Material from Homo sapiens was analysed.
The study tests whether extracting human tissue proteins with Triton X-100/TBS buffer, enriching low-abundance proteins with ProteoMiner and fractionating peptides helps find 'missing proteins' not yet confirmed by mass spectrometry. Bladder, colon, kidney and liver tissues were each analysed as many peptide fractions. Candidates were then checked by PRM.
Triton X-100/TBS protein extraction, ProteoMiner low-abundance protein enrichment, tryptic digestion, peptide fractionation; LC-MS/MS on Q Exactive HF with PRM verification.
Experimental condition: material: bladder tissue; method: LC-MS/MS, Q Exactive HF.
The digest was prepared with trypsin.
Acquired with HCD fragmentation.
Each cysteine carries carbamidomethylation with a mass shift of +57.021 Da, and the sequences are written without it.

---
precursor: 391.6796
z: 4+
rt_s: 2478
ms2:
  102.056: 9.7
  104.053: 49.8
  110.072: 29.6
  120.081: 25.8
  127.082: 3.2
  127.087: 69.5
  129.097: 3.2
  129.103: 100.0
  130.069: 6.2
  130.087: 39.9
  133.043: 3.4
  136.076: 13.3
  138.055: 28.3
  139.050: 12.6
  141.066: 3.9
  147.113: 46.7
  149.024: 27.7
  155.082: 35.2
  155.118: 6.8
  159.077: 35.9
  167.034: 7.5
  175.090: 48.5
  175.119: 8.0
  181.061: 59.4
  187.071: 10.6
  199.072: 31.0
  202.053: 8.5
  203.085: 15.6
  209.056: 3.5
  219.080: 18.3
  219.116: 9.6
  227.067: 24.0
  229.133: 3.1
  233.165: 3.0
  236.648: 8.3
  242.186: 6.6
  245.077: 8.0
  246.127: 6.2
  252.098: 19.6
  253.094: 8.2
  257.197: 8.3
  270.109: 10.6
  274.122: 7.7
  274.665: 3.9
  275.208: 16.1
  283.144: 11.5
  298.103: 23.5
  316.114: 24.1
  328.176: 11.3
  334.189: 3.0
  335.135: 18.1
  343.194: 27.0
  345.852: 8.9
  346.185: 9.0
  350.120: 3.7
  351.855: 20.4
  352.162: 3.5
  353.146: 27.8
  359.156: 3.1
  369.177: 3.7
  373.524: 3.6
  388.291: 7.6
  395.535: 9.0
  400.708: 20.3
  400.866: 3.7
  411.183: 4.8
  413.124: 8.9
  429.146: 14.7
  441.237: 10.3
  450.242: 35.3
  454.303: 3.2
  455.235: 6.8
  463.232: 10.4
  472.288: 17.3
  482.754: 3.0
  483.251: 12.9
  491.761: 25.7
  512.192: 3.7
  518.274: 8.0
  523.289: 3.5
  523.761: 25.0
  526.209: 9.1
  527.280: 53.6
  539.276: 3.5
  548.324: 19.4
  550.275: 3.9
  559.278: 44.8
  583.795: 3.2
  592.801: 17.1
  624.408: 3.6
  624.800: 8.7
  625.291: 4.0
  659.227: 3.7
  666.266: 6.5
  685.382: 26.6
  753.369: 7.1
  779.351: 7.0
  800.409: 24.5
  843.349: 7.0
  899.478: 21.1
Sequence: EDAMAM[Oxidation]VDHCLKK (99%)
Modified residues: oxidation on M6 | Chemical formula: C63H106N18O22S3 | Calculated monoisotopic mass: 1562.6891 Da | Precursor error: +0.1 ppm | Backbone bonds with an ion: 11 of 12 | Protein's organism: Homo sapiens | Order not fixed by the main ion series: E1-D2
Peak identities:
- y1, 147.113
- y2, 275.208
- y3, 388.291
- y4, 548.324
- y4^2+, 274.665
- y5, 685.382
- y5^2+, 343.194
- y5^3+, 229.133
- y6, 800.409
- y6^2+, 400.708
- y7, 899.478
- y7^2+, 450.242
- y8^2+, 523.761
- y9^2+, 559.278
- y10^2+, 624.800
- b2, 245.077
- b3, 316.114
- y1-H2O, 129.103
- y1-NH3, 130.087
- y2-H2O, 257.197
- y7-H2O^2+, 441.237
- y8-CH4SO^2+, 491.761
- y9-CH4SO^2+, 527.280
- y9-H2O^2+, 550.275
- y10-CH4SO^2+, 592.801
- b2-H2O, 227.067
- b3-H2O, 298.103
- b4-H2O, 429.146
- a1, 102.056
- internal AMA, 274.122
- internal MAM[Oxidation], 350.120
- internal VDH, 352.162
- internal HCL, 411.183
- internal DHC, 413.124
- internal VDHC, 512.192
- internal DHCL, 526.209
- internal HCLK, 539.276
- immonium M, 104.053
- immonium H, 110.072
- immonium C(cam), 133.043